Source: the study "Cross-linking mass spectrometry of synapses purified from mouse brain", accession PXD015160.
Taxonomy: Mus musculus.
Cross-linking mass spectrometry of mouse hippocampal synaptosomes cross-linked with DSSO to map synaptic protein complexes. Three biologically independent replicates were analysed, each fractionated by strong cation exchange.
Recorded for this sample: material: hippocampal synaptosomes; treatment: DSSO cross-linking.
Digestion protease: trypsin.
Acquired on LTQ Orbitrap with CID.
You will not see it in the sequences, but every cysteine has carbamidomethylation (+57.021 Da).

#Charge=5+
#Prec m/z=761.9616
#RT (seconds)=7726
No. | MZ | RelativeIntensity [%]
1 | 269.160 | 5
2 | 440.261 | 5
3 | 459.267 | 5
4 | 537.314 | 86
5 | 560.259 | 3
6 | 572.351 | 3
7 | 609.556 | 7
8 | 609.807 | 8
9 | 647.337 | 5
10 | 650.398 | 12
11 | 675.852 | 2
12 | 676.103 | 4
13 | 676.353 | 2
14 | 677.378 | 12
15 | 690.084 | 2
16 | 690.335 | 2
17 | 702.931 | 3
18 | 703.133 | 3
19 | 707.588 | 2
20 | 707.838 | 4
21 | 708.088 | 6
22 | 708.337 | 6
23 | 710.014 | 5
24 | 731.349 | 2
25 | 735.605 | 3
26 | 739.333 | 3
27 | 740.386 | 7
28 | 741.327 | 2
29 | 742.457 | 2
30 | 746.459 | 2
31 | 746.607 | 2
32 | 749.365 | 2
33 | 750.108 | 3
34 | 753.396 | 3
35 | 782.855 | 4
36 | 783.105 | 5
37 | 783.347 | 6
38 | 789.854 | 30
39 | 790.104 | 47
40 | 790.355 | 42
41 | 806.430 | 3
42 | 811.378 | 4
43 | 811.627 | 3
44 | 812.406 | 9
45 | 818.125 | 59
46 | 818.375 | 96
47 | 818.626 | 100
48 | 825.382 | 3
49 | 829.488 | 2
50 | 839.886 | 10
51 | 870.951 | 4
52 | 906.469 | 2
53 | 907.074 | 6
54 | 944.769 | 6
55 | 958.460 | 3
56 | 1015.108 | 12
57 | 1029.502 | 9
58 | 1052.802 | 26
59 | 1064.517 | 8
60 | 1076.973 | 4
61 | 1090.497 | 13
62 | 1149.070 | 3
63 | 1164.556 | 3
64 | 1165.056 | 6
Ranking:
#1 DGRDYFINHM[Oxidation]TQAIPFDDPRFDSCQIIPPAPR | about even
Annotated peaks: 269.160 y5++, 440.261 y4+, 537.314 y5+, 560.259 b14+++, 650.398 y6+, 710.014 y18+++, 746.459 y7-NH3+, 783.347 b13++, 839.886 b14++, 1015.108 b25+++, 1052.802 b26+++, 1064.517 y18++, 1076.973 b18++, 1090.497 b27+++